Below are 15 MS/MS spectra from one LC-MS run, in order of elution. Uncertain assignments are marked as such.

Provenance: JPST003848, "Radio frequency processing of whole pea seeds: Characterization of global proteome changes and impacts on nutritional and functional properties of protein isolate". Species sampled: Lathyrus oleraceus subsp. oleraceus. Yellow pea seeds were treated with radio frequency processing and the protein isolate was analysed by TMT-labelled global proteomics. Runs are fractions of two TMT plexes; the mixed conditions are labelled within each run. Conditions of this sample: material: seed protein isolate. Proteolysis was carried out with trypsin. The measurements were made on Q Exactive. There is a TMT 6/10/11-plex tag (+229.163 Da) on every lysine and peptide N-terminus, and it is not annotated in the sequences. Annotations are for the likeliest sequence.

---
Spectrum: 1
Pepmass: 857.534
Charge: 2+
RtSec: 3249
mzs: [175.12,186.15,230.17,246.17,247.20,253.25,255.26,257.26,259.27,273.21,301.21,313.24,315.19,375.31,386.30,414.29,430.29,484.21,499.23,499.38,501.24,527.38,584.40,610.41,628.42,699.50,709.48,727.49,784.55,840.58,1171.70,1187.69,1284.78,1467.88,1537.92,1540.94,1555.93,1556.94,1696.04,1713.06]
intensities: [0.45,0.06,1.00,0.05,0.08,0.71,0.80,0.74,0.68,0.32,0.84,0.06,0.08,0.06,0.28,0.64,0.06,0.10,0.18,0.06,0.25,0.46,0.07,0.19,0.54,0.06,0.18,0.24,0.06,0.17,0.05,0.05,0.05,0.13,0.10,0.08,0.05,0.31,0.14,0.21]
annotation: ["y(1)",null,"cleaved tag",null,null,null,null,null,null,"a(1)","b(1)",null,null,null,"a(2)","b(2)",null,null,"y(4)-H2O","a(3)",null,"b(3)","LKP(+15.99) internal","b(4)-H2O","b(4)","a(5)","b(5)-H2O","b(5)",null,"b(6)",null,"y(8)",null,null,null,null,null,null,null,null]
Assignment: AILTVLKP(+15.99)NDR (confidence 0.65); anything else (confidence 0.35)

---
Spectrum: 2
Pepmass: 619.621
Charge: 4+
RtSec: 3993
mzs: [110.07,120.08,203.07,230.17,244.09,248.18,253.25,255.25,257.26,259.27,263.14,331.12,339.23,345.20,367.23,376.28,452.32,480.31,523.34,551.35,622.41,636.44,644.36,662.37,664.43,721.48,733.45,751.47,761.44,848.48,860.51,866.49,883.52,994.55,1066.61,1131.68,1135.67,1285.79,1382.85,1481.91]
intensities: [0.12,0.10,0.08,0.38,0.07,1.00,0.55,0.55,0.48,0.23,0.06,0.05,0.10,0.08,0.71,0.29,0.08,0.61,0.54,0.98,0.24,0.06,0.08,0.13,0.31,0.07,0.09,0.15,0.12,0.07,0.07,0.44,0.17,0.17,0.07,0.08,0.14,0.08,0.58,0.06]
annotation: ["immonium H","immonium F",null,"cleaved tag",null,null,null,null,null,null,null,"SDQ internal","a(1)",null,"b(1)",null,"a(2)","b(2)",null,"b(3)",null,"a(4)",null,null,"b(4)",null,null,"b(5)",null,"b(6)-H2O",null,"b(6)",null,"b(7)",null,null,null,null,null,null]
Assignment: HLALSDQVPSFTVVFKRA as its M+2 isotope (confidence 0.85); anything else (confidence 0.15)

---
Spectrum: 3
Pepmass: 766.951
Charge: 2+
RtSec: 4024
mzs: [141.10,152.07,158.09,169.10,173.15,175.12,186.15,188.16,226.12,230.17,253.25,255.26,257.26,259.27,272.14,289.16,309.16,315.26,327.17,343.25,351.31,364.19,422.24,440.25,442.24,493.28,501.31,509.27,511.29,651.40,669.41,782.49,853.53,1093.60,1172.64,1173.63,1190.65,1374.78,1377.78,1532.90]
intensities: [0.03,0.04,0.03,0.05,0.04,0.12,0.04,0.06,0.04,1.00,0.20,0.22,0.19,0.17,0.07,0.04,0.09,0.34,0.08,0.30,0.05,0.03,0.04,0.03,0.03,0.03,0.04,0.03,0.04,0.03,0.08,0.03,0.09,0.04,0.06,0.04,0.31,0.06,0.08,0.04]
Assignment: no peptide assigned

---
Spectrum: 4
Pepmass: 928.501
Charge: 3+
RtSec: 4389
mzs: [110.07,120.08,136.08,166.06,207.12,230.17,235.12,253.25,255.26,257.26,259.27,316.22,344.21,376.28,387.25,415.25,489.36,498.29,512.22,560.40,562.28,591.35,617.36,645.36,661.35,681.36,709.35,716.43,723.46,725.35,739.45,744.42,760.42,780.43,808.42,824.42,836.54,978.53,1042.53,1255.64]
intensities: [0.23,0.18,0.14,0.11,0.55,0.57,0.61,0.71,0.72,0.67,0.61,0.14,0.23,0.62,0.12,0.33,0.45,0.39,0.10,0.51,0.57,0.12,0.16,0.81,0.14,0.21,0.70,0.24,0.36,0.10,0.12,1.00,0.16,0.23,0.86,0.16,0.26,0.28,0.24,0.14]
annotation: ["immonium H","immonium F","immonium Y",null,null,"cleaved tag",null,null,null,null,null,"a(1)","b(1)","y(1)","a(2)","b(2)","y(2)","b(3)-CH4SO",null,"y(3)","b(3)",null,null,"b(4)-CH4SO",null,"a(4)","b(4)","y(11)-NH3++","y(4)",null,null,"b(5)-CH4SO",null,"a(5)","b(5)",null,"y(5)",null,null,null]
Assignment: NAM(+15.99)FVPH(+15.99)YNLNANSIIYALK (confidence 0.15); NAM(+15.99)FVP(+15.99)HYNLNANSIIYALK (confidence 0.10); anything else (confidence 0.75)
Same sequence; the site is what is uncertain.

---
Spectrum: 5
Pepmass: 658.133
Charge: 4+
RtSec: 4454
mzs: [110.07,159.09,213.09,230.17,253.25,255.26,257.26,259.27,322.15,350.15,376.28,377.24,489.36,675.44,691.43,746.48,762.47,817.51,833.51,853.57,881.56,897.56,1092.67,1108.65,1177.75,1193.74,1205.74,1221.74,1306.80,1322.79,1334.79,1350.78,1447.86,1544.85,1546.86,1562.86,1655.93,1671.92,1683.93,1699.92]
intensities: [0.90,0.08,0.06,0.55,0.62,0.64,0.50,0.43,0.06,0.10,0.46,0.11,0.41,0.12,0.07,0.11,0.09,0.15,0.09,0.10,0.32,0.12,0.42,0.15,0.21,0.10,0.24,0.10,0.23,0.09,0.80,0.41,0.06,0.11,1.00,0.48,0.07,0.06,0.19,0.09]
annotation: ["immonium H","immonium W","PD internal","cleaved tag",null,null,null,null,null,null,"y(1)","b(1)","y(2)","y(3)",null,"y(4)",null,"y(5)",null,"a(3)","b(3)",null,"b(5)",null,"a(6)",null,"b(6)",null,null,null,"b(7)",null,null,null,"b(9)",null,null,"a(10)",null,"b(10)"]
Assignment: FFKPNLEPDH(+15.99)LAAWLK (confidence 0.20); FFKPNLEP(+15.99)DHLAAWLK (confidence 0.20); FFKP(+15.99)NLEPDHLAAWLK (confidence 0.15); FFKPNLEPDHLAAW(+15.99)LK (confidence 0.15); anything else (confidence 0.30)
Same sequence; the site is what is uncertain.

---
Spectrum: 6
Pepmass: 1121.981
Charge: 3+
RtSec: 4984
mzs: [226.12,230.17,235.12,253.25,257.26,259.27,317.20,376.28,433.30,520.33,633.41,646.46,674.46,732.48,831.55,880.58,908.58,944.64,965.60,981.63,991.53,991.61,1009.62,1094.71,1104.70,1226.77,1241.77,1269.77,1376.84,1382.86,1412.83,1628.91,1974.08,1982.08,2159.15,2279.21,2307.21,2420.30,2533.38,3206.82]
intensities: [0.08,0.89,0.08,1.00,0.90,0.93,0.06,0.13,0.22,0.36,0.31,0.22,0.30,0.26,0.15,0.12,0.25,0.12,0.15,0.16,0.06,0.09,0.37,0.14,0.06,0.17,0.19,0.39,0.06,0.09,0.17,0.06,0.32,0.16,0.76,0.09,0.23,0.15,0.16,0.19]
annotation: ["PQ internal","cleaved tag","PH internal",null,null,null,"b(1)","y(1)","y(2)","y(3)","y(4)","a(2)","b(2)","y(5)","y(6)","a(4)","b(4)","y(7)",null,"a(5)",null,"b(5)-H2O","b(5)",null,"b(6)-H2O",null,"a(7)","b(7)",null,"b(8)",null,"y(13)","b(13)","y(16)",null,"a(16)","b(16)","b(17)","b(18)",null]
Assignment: SKPHTIFLPQQTDADFILVVLSGK with a sodium ion in place of a proton (+21.982 Da) (unlocalised) (confidence 0.90)

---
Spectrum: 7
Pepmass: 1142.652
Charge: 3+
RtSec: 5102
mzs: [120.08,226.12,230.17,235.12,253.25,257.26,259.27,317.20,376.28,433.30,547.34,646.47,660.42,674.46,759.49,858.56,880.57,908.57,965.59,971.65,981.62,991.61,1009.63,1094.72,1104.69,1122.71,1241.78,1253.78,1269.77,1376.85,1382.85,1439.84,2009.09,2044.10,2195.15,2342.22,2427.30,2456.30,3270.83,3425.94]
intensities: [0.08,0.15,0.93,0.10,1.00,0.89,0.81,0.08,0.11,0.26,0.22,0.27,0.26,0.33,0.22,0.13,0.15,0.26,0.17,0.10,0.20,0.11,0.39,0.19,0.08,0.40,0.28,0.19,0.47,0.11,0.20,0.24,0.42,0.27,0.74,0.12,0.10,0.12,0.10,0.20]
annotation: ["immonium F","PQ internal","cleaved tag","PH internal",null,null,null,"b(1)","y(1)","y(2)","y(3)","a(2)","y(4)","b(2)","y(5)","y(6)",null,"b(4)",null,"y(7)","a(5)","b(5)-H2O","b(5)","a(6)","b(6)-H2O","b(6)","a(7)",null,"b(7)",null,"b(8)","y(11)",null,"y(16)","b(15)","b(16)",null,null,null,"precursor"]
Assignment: SKPHTLFLPQYTDADFILVVLNGK with a sodium ion in place of a proton (+21.982 Da) (unlocalised) (confidence 0.90)

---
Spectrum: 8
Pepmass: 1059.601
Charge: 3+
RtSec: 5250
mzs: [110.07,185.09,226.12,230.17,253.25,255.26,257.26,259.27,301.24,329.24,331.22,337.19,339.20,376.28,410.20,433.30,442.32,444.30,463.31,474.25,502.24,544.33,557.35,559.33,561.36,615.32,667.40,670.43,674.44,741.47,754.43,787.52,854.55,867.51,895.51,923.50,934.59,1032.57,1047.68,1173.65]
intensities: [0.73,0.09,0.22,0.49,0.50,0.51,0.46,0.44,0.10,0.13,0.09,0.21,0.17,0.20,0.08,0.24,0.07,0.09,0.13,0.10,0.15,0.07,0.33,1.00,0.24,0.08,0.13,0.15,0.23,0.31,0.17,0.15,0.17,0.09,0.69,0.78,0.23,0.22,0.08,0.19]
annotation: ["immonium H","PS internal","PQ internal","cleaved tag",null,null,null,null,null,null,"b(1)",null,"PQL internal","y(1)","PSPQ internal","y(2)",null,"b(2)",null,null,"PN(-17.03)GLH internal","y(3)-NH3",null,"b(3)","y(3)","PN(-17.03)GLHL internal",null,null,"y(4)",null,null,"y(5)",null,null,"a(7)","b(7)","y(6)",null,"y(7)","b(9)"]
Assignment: TIDPN(-17.03)GLHLPSYSPSPQLIFIIQGK (confidence 0.70); anything else (confidence 0.30)

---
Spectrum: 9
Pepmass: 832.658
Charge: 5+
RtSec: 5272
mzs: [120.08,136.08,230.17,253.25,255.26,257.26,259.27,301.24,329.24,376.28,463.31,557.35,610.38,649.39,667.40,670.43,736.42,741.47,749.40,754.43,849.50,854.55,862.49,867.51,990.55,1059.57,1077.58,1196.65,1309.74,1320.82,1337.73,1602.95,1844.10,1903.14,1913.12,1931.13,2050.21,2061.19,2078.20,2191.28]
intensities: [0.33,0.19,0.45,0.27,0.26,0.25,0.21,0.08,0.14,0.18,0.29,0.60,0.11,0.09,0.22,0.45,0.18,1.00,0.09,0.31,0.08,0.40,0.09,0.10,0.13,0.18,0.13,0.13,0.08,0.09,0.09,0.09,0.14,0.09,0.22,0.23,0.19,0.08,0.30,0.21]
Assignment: no confident match

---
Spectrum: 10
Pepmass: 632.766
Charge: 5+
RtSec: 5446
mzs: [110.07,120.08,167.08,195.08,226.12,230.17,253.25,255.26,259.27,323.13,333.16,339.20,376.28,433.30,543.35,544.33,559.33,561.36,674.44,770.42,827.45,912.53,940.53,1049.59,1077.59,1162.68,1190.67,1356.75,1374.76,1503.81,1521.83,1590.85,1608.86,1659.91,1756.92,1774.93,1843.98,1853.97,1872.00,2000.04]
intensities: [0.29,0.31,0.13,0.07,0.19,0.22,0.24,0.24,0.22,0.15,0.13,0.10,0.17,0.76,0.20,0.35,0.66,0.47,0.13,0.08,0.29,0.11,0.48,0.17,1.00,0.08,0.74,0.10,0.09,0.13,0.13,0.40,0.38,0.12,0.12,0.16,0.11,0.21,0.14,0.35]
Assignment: no peptide assigned

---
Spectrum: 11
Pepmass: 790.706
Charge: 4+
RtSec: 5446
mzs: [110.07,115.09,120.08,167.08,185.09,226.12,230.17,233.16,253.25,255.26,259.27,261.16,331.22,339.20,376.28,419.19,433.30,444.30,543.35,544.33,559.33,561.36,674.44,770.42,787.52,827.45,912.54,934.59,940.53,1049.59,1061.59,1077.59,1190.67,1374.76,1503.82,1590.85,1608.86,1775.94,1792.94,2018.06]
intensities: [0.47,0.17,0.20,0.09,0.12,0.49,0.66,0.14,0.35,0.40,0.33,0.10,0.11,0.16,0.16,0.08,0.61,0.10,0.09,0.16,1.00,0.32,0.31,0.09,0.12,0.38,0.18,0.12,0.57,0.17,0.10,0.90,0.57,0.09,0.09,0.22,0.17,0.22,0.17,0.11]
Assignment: unidentified

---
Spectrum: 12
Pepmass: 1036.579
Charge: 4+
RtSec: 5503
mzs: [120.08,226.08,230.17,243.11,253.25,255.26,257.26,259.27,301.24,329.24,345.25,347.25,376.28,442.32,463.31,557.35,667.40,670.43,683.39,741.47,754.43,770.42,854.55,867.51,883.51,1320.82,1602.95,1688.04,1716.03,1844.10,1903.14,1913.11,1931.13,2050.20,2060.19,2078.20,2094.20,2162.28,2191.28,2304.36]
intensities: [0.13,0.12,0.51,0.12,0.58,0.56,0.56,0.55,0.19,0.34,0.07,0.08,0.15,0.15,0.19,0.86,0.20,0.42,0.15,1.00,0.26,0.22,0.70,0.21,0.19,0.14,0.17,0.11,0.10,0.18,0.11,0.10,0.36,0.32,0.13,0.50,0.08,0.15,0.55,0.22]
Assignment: unassigned

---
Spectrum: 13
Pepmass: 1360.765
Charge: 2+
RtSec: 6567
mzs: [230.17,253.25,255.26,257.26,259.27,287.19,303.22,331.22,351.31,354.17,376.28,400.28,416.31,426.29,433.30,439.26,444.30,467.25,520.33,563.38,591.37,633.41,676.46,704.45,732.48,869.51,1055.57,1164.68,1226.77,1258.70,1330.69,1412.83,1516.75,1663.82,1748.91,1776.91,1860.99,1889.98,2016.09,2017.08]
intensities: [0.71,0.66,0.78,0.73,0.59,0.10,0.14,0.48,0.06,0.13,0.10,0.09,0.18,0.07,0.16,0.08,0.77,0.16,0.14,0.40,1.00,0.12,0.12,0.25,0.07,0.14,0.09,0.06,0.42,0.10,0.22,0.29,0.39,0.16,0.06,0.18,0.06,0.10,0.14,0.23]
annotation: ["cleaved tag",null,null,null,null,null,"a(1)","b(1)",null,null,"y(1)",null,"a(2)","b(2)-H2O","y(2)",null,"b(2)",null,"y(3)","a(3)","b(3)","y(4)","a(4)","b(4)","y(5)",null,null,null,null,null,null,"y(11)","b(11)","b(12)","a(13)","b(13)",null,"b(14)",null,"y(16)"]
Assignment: TLFLPQYTDADFILVVLSGK and a sodium ion in place of a proton (+21.982 Da), position not fixed by the fragments (confidence 0.45); TIFLPQYTDADFILVVLSGK + a sodium ion in place of a proton (+21.982 Da) (site open) (confidence 0.45)
The I/L forms fit the peaks equally well.

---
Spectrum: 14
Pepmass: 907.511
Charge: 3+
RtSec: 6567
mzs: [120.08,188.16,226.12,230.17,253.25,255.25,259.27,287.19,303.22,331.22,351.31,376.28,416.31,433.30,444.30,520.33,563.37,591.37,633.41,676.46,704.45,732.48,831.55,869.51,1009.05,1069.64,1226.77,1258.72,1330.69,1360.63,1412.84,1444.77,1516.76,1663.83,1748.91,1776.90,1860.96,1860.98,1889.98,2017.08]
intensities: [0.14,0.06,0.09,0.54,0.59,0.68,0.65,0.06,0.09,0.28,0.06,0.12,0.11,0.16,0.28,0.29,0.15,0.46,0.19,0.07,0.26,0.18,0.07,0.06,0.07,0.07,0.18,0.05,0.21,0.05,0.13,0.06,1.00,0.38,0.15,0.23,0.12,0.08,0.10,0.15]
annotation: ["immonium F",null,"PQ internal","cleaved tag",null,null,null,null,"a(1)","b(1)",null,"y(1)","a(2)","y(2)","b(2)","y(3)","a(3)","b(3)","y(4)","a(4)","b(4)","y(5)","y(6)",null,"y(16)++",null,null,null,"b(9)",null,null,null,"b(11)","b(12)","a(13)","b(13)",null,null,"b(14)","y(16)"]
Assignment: TLFLPQYTDADFILVVLSGK plus a sodium ion in place of a proton (+21.982 Da), site not determined (confidence 0.45); TIFLPQYTDADFILVVLSGK, carrying a sodium ion in place of a proton (+21.982 Da) at an undetermined site (confidence 0.45)
The I/L forms fit the peaks equally well.

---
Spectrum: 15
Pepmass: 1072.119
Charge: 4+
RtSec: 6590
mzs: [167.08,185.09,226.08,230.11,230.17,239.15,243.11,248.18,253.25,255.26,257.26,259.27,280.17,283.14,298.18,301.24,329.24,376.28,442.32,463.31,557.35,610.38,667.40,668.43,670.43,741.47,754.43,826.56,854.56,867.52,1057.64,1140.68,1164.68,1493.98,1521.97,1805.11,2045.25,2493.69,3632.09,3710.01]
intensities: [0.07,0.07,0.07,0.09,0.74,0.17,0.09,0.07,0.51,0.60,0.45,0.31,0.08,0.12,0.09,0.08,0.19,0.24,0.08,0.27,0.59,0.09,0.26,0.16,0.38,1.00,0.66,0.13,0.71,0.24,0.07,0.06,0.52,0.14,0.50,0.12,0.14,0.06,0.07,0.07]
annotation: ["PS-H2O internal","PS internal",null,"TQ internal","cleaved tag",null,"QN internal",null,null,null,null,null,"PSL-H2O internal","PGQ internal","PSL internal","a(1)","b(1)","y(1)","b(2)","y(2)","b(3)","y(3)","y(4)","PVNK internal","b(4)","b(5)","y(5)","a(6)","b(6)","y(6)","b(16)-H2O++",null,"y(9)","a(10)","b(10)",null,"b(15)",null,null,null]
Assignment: VLDLAIPVNKPGQLQSFLLSGTQNQPSLLSGFSK as its M+1 isotope (confidence 0.50); VLDLAIPVNKPGQLQSFLLSGTQN(+0.98)QPSLLSGFSK (confidence 0.10); VLDLAIPVNKPGQ(+0.98)LQSFLLSGTQNQPSLLSGFSK (confidence 0.10); VLDLAIPVNKPGQLQSFLLSGTQ(+0.98)NQPSLLSGFSK (confidence 0.05); anything else (confidence 0.25)